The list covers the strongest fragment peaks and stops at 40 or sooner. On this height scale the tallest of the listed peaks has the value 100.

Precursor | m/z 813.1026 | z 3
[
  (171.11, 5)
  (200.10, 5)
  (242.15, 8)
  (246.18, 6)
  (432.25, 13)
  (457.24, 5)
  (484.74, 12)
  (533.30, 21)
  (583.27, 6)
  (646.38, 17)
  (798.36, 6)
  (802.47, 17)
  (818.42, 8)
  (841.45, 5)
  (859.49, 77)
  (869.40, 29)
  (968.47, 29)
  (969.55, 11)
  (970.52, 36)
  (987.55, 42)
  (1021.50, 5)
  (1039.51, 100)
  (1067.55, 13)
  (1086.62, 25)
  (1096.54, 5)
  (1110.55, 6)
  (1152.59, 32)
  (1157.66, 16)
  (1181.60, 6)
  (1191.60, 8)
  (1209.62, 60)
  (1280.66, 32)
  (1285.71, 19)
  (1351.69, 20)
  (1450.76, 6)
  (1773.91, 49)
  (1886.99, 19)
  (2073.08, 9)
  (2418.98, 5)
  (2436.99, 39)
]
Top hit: KDVNPDEAVAIGAAVQGGVLTGEVK (99%)
PTMs: none | Formula: C105H177N29O37 | Calculated monoisotopic mass: 2436.2860 Da | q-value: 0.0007 | From protein: Chaperone protein DnaK (dnaK, A0A156Q0I9) | Protein positions: 363-387 | Species: Enterobacter cloacae | Order not shown by the fragments: K1-N4, P5-E7, G18-V19, G22-E23, V24-K25
Fragment ions:
171.11	internal AV
200.10	internal GAA
242.15	internal AVA
246.18	y2
432.25	y4
457.24	b4
484.74	b9++
533.30	y5
583.27	internal PDEAVA
646.38	y6
798.36	b7
802.47	y8
818.42	b17++
859.49	y9
869.40	b8
968.47	b9
970.52	y10-NH3
987.55	y10
1021.50	b10-H2O
1039.51	b10
1086.62	y11
1152.59	b11
1157.66	y12
1191.60	b12-H2O
1209.62	b12
1280.66	b13
1285.71	y14
1351.69	b14
1450.76	b15
1773.91	b19-H2O
1886.99	b20-H2O

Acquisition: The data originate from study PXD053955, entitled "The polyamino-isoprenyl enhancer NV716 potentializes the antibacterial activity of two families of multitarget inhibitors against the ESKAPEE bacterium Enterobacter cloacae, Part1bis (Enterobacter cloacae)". The sample under study is from Enterobacter cloacae. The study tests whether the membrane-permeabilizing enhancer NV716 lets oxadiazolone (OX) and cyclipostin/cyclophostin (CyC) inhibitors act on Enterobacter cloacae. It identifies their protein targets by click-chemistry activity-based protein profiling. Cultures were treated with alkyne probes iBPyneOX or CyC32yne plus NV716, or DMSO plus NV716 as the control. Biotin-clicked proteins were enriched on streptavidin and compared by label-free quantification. Sample conditions: strain: ATCC 23355; material: cell lysate; extract: streptavidin enrichment of click-labelled proteins. Digestion protease: trypsin. The mass spectrometer was Q Exactive Plus. These are deconvoluted peaks, so an ion of higher charge, the precursor included, can appear at its 1+ m/z.